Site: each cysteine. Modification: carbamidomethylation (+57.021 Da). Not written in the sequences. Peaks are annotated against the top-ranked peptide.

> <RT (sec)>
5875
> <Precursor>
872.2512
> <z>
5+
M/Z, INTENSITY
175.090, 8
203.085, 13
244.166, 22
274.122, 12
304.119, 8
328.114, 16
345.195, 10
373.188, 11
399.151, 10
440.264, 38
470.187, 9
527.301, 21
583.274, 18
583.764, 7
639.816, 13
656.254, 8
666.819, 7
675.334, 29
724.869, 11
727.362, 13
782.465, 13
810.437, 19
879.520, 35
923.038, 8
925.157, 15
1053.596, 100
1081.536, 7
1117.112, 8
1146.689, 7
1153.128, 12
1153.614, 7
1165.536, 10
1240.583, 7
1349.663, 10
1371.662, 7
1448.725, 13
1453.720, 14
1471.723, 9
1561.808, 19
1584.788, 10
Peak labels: 440.264 [y7^2+], 879.520 [y7], 328.114 [int PDD], 925.157 [y25^3+], 1453.720 [b14-18], 782.465 [y6], 727.362 [b14-18^2+], 203.085 [b2], 274.122 [b3], 373.188 [b4], 345.195 [a4], 1584.788 [b15], 399.151 [int PDDA], 1471.723 [b14], 470.187 [int PDDAA], 175.090 [a2], 1117.112 [y19^2+], 923.038 [y16^2+], 1146.689 [y10]
Peptide call: AMAVLTDHPYASLTLPDDAAADCLFLRPGQPGLPPFLLHR - 90%
Precursor error: +0.2 ppm | Matched intensity: 42% | Bond coverage: 10 of 39 | Organism: Bos taurus | Observed mass: 4356.220 Da

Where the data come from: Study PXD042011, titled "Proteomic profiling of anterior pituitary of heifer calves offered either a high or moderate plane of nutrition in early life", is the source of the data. Organism(s): Bos taurus. Recorded for this sample: material: anterior pituitary; treatment: high plane of nutrition; time: 21 weeks of age. Proteolytic enzyme: trypsin. The instrument in this experiment was Q Exactive HF; ions were fragmented by HCD.